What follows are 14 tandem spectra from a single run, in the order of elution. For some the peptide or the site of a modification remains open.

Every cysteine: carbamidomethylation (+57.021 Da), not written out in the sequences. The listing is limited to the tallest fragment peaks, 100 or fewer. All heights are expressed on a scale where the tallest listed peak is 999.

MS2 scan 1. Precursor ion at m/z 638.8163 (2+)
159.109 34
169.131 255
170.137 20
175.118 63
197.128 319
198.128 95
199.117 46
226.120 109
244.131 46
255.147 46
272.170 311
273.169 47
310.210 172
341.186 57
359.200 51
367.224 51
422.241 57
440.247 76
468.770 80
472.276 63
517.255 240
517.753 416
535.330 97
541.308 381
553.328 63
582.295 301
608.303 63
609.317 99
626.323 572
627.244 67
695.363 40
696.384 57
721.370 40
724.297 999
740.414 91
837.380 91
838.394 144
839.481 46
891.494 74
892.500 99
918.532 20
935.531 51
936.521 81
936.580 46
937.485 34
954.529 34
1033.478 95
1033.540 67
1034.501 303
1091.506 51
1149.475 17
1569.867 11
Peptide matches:
  GSVPVIPS(ph)TSPR (prob. 60%)
  GSVPVIPST(ph)SPR (prob. 25%)
  GSVPVIPSTS(ph)PR (prob. 15%)
The doubt is over which residue is modified.
Matched peaks, taking the likeliest candidate:
175.118  y1 +R
272.170  y2 +P
359.200  y3 +S
627.244  y5 +S(ph)T
724.297  y6 +P
837.380  y7 +I
517.255  y9^2 +PV
244.131  b3 +GSV
341.186  b4 +P
440.247  b5 +V
553.328  b6 +I
255.147  y2-NH3
626.323  y6-H3PO4
935.531  y9-H3PO4
226.120  b3-H2O
422.241  b5-H2O
169.131  internal VP-CO
197.128  internal VP
310.210  internal PVI

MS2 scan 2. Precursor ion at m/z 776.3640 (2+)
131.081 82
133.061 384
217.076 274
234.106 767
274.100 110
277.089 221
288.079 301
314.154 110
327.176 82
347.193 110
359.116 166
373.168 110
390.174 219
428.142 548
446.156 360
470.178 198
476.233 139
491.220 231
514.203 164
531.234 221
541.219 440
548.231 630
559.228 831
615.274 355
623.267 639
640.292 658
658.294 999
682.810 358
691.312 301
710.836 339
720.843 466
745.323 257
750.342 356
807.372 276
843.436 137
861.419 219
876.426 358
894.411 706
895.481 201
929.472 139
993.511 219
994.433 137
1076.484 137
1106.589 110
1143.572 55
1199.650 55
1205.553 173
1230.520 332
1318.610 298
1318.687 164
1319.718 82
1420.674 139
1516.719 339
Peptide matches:
  SADGDIVSAIM(ox)ELTN (prob. 99%)
Matched intensity: 62%
Matched peaks:
133.061  y1 +N
234.106  y2 +T
347.193  y3 +L
476.233  y4 +E
623.267  y5 +M(ox)
807.372  y7 +AI
894.411  y8 +S
993.511  y9 +V
1106.589  y10 +I
274.100  b3 +SAD
446.156  b5 +GD
559.228  b6 +I
658.294  b7 +V
745.323  b8 +S
929.472  b10 +AI
1076.484  b11 +M(ox)
1205.553  b12 +E
1318.610  b13 +L
217.076  y2-NH3
876.426  y8-H2O
428.142  b5-H2O
541.219  b6-H2O
640.292  b7-H2O
131.081  a2
531.234  a6
288.079  internal DGD
359.116  internal ADGD

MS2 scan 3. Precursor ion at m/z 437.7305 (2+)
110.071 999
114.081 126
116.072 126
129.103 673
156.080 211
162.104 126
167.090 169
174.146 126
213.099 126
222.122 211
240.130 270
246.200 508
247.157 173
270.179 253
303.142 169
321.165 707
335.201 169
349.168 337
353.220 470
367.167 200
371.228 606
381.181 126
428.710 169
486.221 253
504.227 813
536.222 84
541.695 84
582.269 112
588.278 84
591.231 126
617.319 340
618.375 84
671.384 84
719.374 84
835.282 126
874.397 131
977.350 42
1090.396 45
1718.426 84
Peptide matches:
  EKLPGGHH (prob. 90%)
Matched intensity: 37%
Matched peaks:
504.227  y5
617.319  y6 +L
371.228  b3 +EKL
719.374  b7
240.130  b2-H2O
353.220  b3-H2O
110.071  Imm-H

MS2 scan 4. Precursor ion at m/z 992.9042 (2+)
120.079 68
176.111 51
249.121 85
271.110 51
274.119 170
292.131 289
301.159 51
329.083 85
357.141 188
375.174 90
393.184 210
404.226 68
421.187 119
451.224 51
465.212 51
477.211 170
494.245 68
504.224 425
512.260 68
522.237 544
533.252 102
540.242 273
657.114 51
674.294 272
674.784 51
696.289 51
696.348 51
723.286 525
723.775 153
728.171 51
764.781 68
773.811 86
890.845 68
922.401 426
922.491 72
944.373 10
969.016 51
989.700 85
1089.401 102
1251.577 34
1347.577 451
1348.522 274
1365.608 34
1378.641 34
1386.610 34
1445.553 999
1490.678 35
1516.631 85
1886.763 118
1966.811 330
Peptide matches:
  FGSFTPGSDS(ph)PEYEQTR (prob. 75%)
  FGSFTPGS(ph)DSPEYEQTR (prob. 10%)
The doubt is over which residue is modified.
Matched peaks, taking the likeliest candidate:
404.226  y3 +QTR
1348.522  y11
1445.553  y12 +P
723.286  y12^2
773.811  y13^2 +T
890.845  y15^2 +SF
292.131  b3 +FGS
540.242  b5 +FT
1347.577  y12-H3PO4
674.294  y12-H3PO4^2
274.119  b3-H2O
421.187  b4-H2O
522.237  b5-H2O
357.141  internal PGSD
120.079  Imm-F

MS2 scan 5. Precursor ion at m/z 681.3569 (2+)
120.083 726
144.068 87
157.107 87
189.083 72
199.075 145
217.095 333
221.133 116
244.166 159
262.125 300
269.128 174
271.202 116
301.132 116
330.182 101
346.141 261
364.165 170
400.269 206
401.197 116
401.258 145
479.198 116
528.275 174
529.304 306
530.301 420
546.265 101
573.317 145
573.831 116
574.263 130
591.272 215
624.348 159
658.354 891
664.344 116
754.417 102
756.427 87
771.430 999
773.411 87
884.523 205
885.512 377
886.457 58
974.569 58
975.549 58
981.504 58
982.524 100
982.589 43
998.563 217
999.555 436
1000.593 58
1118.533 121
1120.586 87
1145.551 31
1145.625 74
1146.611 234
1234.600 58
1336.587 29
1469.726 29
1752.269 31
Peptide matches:
  M(ox)SATAILSVNNPK (prob. 90%)
Matched intensity: 27%
Matched peaks:
244.166  y2 +PK
658.354  y6
771.430  y7 +L
884.523  y8 +I
591.272  b6
1118.533  b11
754.417  y7-NH3

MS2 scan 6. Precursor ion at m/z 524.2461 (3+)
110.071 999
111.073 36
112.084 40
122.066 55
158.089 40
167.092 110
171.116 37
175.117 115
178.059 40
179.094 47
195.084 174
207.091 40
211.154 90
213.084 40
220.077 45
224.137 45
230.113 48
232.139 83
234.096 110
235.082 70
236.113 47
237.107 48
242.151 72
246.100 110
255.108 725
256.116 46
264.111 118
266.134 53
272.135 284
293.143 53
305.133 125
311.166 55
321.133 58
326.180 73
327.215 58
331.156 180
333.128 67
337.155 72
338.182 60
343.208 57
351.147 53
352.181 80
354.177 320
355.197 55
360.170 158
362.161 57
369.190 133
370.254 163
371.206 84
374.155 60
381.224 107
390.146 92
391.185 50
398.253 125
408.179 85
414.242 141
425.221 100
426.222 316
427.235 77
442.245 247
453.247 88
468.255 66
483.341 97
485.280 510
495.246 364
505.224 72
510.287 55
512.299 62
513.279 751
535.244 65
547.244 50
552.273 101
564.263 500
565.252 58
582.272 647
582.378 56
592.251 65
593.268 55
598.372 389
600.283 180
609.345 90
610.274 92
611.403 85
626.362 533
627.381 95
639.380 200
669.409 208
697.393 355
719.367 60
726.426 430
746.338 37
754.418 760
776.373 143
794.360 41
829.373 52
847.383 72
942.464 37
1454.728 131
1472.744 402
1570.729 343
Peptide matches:
  DRVAALAGHSS(ph)GHGR (prob. 90%)
  DRVAALAGHS(ph)SGHGR (prob. 5%)
The doubt is over which residue is modified.
Matched intensity: 64%
Matched peaks, taking the likeliest candidate:
175.117  y1 +R
232.139  y2 +G
426.222  y4 +GH
565.252  y11^2
272.135  b2 +DR
371.206  b3 +V
442.245  b4 +A
513.279  b5 +A
626.362  b6 +L
697.393  b7 +A
754.418  b8 +G
158.089  y1-NH3
495.246  y5-H3PO4
582.272  y6-H3PO4
360.170  y7-H3PO4^2
847.383  y9-H3PO4
592.251  y12-NH3^2
255.108  b2-NH3
354.177  b3-NH3
425.221  b4-NH3
609.345  b6-NH3
564.263  b11-H2O^2
343.208  a3
485.280  a5
598.372  a6
669.409  a7
726.426  a8
1570.729  parent
242.151  internal VAA
327.215  internal RVA
398.253  internal RVAA
110.071  Imm-H
111.073  Imm-H 13C

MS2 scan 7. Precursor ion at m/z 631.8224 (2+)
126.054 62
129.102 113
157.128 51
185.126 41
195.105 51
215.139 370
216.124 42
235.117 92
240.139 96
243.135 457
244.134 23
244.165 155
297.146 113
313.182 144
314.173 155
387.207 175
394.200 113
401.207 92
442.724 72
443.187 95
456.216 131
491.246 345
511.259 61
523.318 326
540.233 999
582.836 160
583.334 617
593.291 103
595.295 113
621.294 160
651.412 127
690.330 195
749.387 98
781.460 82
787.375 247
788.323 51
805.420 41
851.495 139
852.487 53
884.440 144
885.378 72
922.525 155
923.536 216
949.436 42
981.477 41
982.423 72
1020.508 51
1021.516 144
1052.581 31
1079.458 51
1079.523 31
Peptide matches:
  LEAAEKPLS(ph)PK (prob. 99%)
Matched intensity: 35%
Matched peaks:
244.165  y2 +PK
621.294  y5 +PLS(ph)
749.387  y6 +K
1020.508  y9 +AAE
243.135  b2 +LE
314.173  b3 +A
852.487  b8
129.102  y1-H2O
313.182  y3-H3PO4
523.318  y5-H3PO4
651.412  y6-H3PO4
851.495  y8-H3PO4
922.525  y9-H3PO4
215.139  a2
582.836  parent-H3PO4^2

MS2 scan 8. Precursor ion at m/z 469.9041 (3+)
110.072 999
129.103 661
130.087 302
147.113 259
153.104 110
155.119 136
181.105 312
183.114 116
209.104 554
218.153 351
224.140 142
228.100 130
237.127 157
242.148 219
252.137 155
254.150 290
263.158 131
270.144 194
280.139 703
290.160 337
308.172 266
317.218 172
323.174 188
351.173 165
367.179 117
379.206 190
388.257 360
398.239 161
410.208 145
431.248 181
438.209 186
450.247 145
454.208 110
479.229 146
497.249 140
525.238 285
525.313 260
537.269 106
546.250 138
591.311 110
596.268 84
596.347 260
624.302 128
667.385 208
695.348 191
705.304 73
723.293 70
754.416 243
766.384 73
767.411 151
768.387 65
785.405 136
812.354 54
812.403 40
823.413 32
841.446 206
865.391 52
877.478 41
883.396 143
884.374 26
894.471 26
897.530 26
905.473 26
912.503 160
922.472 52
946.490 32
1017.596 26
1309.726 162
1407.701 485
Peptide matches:
  KS(ph)SLASSAAHAVAK (prob. 70%)
  KSS(ph)LASSAAHAVAK (prob. 25%)
The doubt is over which residue is modified.
Matched peaks, taking the likeliest candidate:
147.113  y1 +K
218.153  y2 +A
317.218  y3 +V
388.257  y4 +A
525.313  y5 +H
263.158  y5^2
596.347  y6 +A
667.385  y7 +A
754.416  y8 +S
841.446  y9 +S
912.503  y10 +A
812.354  b8
883.396  b9 +A
546.250  b11^2 +HA
129.103  y1-H2O
130.087  y1-NH3
894.471  y10-H2O
591.311  y13-H3PO4^2
398.239  b4-H3PO4
723.293  b7-H2O
785.405  b9-H3PO4
865.391  b9-H2O
922.472  b10-H3PO4
1407.701  parent
242.148  internal AVA
280.139  internal AAH
308.172  internal HAV
379.206  internal AHAV
110.072  Imm-H

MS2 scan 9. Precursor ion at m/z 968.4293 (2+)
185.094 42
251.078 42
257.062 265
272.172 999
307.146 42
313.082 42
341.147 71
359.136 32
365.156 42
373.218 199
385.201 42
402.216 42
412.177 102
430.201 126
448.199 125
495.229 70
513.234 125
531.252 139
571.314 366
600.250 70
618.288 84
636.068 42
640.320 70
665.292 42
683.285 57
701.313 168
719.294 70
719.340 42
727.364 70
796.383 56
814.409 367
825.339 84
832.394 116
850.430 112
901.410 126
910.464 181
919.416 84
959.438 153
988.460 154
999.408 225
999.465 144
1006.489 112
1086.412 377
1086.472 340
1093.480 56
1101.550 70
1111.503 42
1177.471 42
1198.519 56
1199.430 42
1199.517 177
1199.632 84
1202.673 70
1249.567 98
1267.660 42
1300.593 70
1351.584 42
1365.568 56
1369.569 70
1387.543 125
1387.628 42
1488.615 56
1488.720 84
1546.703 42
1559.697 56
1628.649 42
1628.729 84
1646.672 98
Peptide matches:
  SSTTATSTLSSSSS(ph)PTTPR (prob. 85%)
  SSTTATSTLSSSS(ph)SPTTPR (prob. 10%)
The doubt is over which residue is modified.
Matched intensity: 48%
Matched peaks, taking the likeliest candidate:
272.172  y2 +PR
373.218  y3 +T
571.314  y5 +PT
825.339  y7 +SS(ph)
999.408  y9 +SS
1199.517  y11 +LS
1300.593  y12 +T
1387.628  y13 +S
1559.697  y15 +AT
448.199  b5
850.430  b9
1111.503  b12 +SSS
1365.568  b14 +SS(ph)
727.364  y7-H3PO4
814.409  y8-H3PO4
988.460  y10-H3PO4
1101.550  y11-H3PO4
430.201  b5-H2O
832.394  b9-H2O
1093.480  b12-H2O
1646.672  b17-H2O
959.438  parent-H2O^2

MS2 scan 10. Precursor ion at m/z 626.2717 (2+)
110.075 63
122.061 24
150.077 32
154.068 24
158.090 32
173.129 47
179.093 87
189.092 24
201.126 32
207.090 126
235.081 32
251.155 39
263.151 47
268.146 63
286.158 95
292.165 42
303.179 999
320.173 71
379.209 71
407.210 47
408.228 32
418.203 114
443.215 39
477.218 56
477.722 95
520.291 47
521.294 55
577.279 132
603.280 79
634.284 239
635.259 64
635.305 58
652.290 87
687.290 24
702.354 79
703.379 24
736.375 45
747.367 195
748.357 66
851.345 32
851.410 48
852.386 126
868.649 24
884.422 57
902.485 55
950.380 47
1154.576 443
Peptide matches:
  SLS(ph)HLTDDQR (prob. 60%)
  S(ph)LSHLTDDQR (prob. 35%)
The doubt is over which residue is modified.
Matched peaks, taking the likeliest candidate:
303.179  y2 +QR
418.203  y3 +D
634.284  y5 +TD
747.367  y6 +L
884.422  y7 +H
201.126  b2 +SL
158.090  y1-NH3
477.218  y8-H3PO4^2
407.210  b4-H3PO4
520.291  b5-H3PO4
736.375  b7-H3PO4
173.129  a2
577.279  parent-H3PO4^2

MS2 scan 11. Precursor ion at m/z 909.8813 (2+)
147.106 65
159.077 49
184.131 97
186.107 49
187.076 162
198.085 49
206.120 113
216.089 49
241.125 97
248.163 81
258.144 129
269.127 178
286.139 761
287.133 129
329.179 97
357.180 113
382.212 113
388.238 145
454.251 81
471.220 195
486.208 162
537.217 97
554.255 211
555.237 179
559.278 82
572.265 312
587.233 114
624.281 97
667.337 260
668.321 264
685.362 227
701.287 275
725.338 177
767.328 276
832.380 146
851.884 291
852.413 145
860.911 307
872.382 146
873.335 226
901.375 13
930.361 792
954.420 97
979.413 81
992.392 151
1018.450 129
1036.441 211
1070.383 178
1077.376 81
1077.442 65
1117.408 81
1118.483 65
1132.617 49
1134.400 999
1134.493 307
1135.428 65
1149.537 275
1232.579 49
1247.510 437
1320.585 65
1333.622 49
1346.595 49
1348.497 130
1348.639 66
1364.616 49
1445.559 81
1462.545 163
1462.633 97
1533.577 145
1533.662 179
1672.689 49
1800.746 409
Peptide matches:
  DAVANTLGM(ox)GGDNTS(ph)ATK (prob. 65%)
  DAVANTLGM(ox)GGDNT(ph)SATK (prob. 20%)
  DAVANTLGM(ox)GGDNTSAT(ph)K (prob. 15%)
The doubt is over which residue is modified.
Matched peaks, taking the likeliest candidate:
248.163  y2 +TK
587.233  y5 +TS(ph)A
701.287  y6 +N
873.335  y8 +GD
930.361  y9 +G
1077.376  y10 +M(ox)
1134.400  y11 +G
1247.510  y12 +L
767.328  y15^2 +ANT
286.139  b3 +DAV
357.180  b4 +A
471.220  b5 +N
572.265  b6 +T
685.362  b7 +L
1118.483  b12
832.380  y9-H3PO4
979.413  y10-H3PO4
1036.441  y11-H3PO4
1117.408  y11-NH3
1149.537  y12-H3PO4
1364.616  y14-H3PO4
1445.559  y14-NH3
554.255  b6-H2O
555.237  b6-NH3
667.337  b7-H2O
668.321  b7-NH3
725.338  b8-NH3
872.382  b9-NH3
159.077  a2
258.144  a3
901.375  parent-NH3^2
287.133  internal ANT

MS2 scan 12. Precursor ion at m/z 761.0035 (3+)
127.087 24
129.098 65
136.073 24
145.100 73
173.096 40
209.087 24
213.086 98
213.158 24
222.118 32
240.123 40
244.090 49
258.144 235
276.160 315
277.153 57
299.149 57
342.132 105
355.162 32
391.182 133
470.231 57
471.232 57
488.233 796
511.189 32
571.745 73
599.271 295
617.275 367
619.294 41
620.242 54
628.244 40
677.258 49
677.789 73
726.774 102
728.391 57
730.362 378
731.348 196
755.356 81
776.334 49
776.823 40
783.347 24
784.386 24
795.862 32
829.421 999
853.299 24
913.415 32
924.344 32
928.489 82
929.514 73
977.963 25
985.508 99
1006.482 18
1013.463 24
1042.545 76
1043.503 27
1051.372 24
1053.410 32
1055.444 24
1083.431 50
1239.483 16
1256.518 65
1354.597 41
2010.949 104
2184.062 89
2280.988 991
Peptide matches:
  ATGS(ph)GNERAEGEGGVVIEPDEK (prob. 90%)
  AT(ph)GSGNERAEGEGGVVIEPDEK (prob. 5%)
The doubt is over which residue is modified.
Matched intensity: 78%
Matched peaks, taking the likeliest candidate:
276.160  y2 +EK
391.182  y3 +D
488.233  y4 +P
617.275  y5 +E
730.362  y6 +I
829.421  y7 +V
928.489  y8 +V
985.508  y9 +G
1042.545  y10 +G
924.344  b9
1053.410  b10 +E
1239.483  b12 +GE
620.242  b12^2
677.258  b14^2 +GG
776.334  b16^2 +VV
258.144  y2-H2O
470.231  y4-H2O
599.271  y5-H2O
784.386  y15-NH3^2
2010.949  y20-H3PO4
755.356  b8-H3PO4
1354.597  b15-H3PO4
677.789  b15-H3PO4^2
2280.988  parent
213.086  internal PD
213.158  internal VI
342.132  internal EPD
471.232  internal NERA

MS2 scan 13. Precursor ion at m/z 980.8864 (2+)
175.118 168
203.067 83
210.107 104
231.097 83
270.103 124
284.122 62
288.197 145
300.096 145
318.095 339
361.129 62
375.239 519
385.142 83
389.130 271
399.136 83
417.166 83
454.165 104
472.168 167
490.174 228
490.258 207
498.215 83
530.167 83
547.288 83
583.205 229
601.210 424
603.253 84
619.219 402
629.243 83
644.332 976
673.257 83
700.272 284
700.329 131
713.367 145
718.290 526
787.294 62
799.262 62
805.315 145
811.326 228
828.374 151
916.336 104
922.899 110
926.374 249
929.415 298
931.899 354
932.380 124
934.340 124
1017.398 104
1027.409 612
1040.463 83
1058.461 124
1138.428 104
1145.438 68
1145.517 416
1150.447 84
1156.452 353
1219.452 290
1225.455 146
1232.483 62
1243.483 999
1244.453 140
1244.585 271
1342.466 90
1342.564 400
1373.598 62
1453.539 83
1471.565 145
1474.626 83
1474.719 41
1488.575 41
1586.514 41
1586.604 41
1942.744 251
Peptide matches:
  SDDATEVSETDS(ph)PGDSLR (prob. 99%)
Matched intensity: 77%
Matched peaks:
175.118  y1 +R
288.197  y2 +L
375.239  y3 +S
490.258  y4 +D
547.288  y5 +G
644.332  y6 +P
811.326  y7 +S(ph)
926.374  y8 +D
1027.409  y9 +T
1156.452  y10 +E
1243.483  y11 +S
1342.564  y12 +V
203.067  b2 +SD
318.095  b3 +D
389.130  b4 +A
490.174  b5 +T
619.219  b6 +E
718.290  b7 +V
805.315  b8 +S
1150.447  b11 +ETD
1586.514  b15
713.367  y7-H3PO4
828.374  y8-H3PO4
929.415  y9-H3PO4
1058.461  y10-H3PO4
1138.428  y10-H2O
1145.517  y11-H3PO4
1225.455  y11-H2O
1244.585  y12-H3PO4
1373.598  y13-H3PO4
472.168  b5-H2O
601.210  b6-H2O
700.272  b7-H2O
916.336  b9-H2O
1017.398  b10-H2O
1219.452  b12-H3PO4
1488.575  b15-H3PO4
931.899  parent-H3PO4^2
231.097  internal TE

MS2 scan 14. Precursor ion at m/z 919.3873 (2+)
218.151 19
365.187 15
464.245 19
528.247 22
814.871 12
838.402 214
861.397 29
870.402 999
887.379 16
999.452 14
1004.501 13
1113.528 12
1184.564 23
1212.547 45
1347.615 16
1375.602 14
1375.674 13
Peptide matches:
  (ac)-S(ph)TAEATREENVYM(ox)AK (prob. 60%)
  (ac)-STAEAT(ph)REENVYM(ox)AK (prob. 20%)
  (ac)-ST(ph)AEATREENVYM(ox)AK (prob. 10%)
The doubt is over which residue is modified.
Matched peaks, taking the likeliest candidate:
218.151  y2 +AK
365.187  y3 +M(ox)
528.247  y4 +Y
870.402  y7 +ENV
999.452  y8 +E
814.871  y14^2
1212.547  b11-H3PO4
1375.602  b12-H3PO4

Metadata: The study asks how abscisic acid signalling through protein phosphorylation changes during after-ripening, when barley seed dormancy is lost. Phosphoproteomes of embryos from barley grains were compared. Sample details: organism: Hordeum vulgare; material: seed embryo; extract: phosphopeptide enrichment (HAMMOC). Peptides were produced with trypsin as the protease. The experiment used TripleTOF 5600 as its mass spectrometer.